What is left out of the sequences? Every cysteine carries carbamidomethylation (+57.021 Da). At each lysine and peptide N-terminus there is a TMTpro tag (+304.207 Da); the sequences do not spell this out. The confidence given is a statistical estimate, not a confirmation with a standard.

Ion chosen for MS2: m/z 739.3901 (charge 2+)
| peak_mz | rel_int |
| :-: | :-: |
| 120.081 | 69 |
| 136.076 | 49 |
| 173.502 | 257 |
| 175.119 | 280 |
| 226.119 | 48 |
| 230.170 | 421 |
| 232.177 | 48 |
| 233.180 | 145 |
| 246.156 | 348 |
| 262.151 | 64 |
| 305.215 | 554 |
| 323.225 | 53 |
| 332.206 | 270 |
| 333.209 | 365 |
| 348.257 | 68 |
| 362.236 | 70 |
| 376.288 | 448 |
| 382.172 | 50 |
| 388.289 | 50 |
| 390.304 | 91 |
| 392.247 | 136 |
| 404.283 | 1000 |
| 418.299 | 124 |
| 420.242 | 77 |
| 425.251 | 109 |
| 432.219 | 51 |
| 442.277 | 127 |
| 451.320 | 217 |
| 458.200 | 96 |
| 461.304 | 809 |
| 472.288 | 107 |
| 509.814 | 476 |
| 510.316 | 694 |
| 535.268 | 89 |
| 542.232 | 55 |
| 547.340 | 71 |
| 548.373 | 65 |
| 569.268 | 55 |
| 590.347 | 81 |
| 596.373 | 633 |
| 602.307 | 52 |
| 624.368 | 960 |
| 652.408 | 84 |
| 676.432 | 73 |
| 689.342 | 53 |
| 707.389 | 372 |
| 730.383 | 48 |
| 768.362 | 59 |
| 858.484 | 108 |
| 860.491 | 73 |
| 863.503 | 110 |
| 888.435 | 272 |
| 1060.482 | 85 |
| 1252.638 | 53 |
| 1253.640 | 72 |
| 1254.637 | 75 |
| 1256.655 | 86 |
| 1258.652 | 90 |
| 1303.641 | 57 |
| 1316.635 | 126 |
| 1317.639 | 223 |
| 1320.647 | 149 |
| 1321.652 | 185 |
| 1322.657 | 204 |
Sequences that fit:
#1 LGDAAGSCPGIR, probability 90%
Mods: only the fixed ones
Intensity explained: 15%
Bonds covered: 6 of 11
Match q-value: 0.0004
Order not fixed by the main ion series: G2-D3, A4-G6, P9-I11
Assigned peaks:
y1	175.119
y4	442.277
y5	602.307
y6	689.342
y9	888.435
y11	1060.482
b1	418.299
b3	590.347
y4-NH3	425.251
a1	390.304
precursor-H2O++	730.383
tag ion	305.215

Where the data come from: Biological source: Rattus norvegicus. Conditions of this sample: material: whole brain. Cleaved with trypsin. These are HCD spectra acquired on Orbitrap Fusion.